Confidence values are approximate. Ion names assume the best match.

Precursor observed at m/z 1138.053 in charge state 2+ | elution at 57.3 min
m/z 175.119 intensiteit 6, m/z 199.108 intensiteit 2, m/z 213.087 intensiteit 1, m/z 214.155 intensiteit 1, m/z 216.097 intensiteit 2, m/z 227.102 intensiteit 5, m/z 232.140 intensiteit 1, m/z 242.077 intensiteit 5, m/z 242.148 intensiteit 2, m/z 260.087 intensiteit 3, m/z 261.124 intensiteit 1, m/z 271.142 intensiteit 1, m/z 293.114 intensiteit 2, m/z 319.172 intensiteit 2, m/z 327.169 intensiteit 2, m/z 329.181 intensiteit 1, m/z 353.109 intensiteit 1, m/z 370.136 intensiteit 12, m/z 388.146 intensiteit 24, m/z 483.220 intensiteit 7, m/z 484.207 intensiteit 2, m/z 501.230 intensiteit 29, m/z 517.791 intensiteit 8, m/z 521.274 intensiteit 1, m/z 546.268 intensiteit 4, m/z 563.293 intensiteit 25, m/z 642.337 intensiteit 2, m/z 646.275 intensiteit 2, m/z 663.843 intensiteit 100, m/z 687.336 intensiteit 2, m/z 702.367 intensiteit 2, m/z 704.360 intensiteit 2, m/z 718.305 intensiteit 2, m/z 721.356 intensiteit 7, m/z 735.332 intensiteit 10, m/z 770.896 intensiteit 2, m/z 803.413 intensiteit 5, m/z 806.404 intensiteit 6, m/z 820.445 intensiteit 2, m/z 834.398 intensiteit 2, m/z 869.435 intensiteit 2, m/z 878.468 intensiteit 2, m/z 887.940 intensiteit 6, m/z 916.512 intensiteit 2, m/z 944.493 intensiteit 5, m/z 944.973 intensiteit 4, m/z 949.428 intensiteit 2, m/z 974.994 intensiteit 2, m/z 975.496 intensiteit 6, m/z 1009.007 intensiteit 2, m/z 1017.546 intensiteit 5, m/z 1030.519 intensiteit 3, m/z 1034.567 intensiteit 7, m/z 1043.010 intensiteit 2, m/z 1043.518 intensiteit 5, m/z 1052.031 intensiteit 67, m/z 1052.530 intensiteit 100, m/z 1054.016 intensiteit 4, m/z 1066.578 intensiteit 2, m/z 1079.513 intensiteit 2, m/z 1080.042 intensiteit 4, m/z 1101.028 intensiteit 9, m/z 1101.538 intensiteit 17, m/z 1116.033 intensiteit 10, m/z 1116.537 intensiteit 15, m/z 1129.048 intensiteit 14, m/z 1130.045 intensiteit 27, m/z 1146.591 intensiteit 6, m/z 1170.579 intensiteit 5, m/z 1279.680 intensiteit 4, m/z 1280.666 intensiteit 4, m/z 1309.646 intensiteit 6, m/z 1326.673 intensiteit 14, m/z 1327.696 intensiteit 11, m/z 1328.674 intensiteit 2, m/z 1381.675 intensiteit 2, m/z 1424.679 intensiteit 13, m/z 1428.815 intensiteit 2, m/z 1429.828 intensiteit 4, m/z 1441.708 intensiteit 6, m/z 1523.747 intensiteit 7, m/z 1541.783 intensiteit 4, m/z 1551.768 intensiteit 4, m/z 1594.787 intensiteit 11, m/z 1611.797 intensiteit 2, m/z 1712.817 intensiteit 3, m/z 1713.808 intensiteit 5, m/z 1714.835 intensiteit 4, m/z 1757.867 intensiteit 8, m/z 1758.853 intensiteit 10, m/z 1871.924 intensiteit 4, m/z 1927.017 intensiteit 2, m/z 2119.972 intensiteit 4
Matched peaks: y1 +R 175.119; y2 +G 232.140; y3 +S 319.172; y5 +PF 563.293; y7 +TR 820.445; y9 +TL 1034.567; y9 2+ 517.791; y11 +YE 1326.673; y11 2+ 663.843; y12 +D 1441.708; y12 2+ 721.356; y13 2+ +V 770.896; y14 +A 1611.797; y14 2+ 806.404; y15 2+ +Y 887.940; y16 2+ +L 944.493; y18 2+ +SQ 1052.031; b2 +D(+57.02)S 260.087; b3 +Q 388.146; b4 +L 501.230; b6 +YA 735.332; b7 +V 834.398; b8 +D 949.428; b14 1712.817; y5-NH3 546.268; y6-NH3 702.367; y7-NH3 803.413; y9-NH3 1017.546; y10-NH3 1146.591; y11-NH3 1309.646; y12-NH3 1424.679; y13-NH3 1523.747; y14-NH3 1594.787; y18-NH3 2+ 1043.518; b2-H2O 242.077; b3-H2O 370.136; b4-H2O 483.220; b4-NH3 484.207; b6-NH3 718.305; prec-H2O 2+ 1129.048; internal-QL-CO 214.155; internal-SQ 216.097; internal-QL 242.148; internal-YE 293.114; internal-SQL 329.181; y18 2+ iso1 1052.530; b14 iso1 1713.808
Ranking:
#1 D(+57.02)SQLYAVDYETLTRPFSGR, 0.60
#2 (+57.02)-DSQLYAVDYETLTRPFSGR, 0.30
Too few site-determining ions to place the modification firmly.
Source protein: Small ribosomal subunit protein mS34 (MRPS34, P82930) | Position in protein: 30-48 | Precursor neutral mass: 2274.091 Da

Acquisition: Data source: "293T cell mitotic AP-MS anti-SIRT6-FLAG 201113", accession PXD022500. The origin of the sample is Homo sapiens. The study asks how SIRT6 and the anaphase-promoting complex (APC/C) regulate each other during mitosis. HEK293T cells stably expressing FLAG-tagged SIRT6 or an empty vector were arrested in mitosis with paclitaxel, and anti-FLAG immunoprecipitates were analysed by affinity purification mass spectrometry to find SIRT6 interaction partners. Sample conditions: strain: HEK293T; material: cells; treatment: paclitaxel (mitotic arrest); time: mitosis; medium: DMEM with 10% fetal bovine serum; extract: anti-FLAG immunoprecipitation, in-gel digest. Protease used: trypsin. Fragmentation: HCD; instrument: Q Exactive HF.